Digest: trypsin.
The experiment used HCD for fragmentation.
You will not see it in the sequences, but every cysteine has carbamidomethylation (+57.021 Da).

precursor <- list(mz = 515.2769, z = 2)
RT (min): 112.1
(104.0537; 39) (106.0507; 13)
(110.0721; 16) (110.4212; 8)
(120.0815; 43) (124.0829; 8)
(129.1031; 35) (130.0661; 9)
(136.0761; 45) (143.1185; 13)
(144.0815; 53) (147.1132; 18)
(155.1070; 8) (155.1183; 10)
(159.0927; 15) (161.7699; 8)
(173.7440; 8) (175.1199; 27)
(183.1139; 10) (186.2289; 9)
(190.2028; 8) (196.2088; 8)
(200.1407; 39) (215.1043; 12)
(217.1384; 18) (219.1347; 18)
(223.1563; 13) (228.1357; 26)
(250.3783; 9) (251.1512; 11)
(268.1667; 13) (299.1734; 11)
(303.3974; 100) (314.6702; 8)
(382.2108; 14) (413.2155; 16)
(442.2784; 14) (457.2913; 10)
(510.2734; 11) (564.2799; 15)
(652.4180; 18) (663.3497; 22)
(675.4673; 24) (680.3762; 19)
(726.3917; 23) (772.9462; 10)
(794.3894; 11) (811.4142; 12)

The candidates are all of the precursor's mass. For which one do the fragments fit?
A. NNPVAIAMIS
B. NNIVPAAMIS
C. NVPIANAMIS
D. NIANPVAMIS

Option: D; peptide: NIANPVAMIS.

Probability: 0.99
Annotation: 104.05 -> immonium M; 106.05 -> y1; 200.14 -> a2; 219.13 -> y2; 228.14 -> b2; 268.17 -> int. PVA; 299.17 -> b3; 382.21 -> int. ANPV; 413.22 -> b4; 510.27 -> b5; 663.35 -> b7-NH3; 680.38 -> b7; 794.39 -> b8-NH3; 811.41 -> b8